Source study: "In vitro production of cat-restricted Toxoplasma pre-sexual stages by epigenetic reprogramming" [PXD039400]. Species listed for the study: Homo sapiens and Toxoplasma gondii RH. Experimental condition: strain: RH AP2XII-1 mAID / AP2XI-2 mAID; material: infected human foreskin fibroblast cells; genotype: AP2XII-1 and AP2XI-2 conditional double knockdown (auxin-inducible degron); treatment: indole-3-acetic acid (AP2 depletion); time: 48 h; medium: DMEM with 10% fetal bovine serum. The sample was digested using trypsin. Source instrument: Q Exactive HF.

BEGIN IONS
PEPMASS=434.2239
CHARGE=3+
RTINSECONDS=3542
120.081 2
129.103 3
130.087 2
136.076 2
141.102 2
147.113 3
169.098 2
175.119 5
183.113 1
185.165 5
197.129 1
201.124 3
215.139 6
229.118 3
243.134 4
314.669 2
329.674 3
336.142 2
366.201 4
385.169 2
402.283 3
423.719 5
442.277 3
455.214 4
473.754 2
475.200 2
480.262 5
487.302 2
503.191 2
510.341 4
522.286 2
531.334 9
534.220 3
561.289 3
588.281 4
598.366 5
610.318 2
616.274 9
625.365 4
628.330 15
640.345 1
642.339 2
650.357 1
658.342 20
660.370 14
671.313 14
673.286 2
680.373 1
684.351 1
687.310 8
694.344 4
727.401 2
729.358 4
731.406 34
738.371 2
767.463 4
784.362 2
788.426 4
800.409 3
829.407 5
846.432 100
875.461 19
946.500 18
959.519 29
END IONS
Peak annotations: y1 at 147.11, y4 at 510.34, y5 at 625.37, y6 at 788.43, y7 at 875.46, y8 at 946.50, y8++ at 473.75, y9++ at 522.29, y1-H2O at 129.10, y1-NH3 at 130.09, Y immonium at 136.08
ID: AGEPASYDHLLK 90%
Modified residues: none; Elemental formula: C58H89N15O19; Error: +3.0 ppm; Taxon: Toxoplasma gondii; Observed mass: 1299.650 Da